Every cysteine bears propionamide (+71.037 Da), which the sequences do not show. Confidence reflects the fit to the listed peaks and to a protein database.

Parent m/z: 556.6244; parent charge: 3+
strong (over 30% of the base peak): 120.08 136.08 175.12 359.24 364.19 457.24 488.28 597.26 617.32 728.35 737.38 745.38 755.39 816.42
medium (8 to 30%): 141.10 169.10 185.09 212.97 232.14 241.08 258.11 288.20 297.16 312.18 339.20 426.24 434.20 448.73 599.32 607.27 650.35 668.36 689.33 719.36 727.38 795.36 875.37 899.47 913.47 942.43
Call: SPLQELSPAQEEALR
ID confidence: 99%
PTMs: none; Formula: C71H118N20O26; Matched intensity: 69%; Bond coverage: 10 of 14; Protein's organism: Bos taurus; Stretches of unproven order: S1-P2, L3-L6
Peaks accounted for: {"617.32": "y5", "745.38": "y6", "737.38": "b7-H2O", "488.28": "y4", "755.39": "b7", "175.12": "y1", "728.35": "y6-NH3", "359.24": "y3", "816.42": "y7", "364.19": "y6-H2O²⁺", "457.24": "y8²⁺", "668.36": "b6", "169.10": "int PA", "297.16": "int PAQ", "448.73": "y8-NH3²⁺", "141.10": "int PA-CO", "913.47": "y8", "339.20": "int PLQ", "288.20": "y2", "185.09": "b2", "599.32": "y5-H2O", "258.11": "int QE", "650.35": "b6-H2O"}
Further peaks fit a co-eluting peptide: GHAELDTAFMYSDGR (3+, m/z 557.25): y2 232.14, y4 434.20, y5 597.26, b8 795.36, y7 875.37, b9 942.43

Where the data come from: The analysed material came from Bos taurus. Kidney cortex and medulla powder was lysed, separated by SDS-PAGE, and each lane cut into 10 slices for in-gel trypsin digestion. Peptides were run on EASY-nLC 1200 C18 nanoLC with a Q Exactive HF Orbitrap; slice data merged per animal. The sample: strain: German Holstein; material: kidney cortex and medulla; medium: total mixed ration, 15% crude protein. Protein cleavage by trypsin. The peptides were measured on Q Exactive HF.